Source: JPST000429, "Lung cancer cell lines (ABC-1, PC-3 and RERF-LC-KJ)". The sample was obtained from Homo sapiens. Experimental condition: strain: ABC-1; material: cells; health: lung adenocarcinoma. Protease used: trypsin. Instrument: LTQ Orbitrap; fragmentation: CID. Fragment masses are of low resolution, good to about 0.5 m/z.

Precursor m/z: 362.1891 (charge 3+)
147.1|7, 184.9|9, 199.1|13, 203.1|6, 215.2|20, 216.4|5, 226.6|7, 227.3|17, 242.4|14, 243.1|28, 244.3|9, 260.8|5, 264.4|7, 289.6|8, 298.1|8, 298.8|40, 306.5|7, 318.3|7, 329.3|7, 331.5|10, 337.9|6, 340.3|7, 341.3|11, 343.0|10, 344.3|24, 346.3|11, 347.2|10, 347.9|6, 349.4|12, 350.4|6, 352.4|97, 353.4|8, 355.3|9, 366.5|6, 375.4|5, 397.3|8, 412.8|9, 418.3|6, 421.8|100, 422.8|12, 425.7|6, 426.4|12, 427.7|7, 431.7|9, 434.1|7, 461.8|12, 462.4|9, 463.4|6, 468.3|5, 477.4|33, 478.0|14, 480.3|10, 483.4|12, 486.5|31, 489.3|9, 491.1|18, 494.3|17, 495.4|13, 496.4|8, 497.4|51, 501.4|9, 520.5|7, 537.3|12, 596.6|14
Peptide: LEMDAQHIK
P(correct): 98%
Mods: none | Chemical formula: C46H77N13O15S | Theoretical neutral mass: 1083.5383 Da | Precursor mass error: +6.6 ppm | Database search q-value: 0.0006 | Measured neutral mass: 1083.545 Da
Annotated peaks: {"y7++": 421.8, "y5++": 298.8, "y8++": 486.5, "b2": 243.1, "a2": 215.2, "b4": 489.3, "y3": 397.3, "y1": 147.1}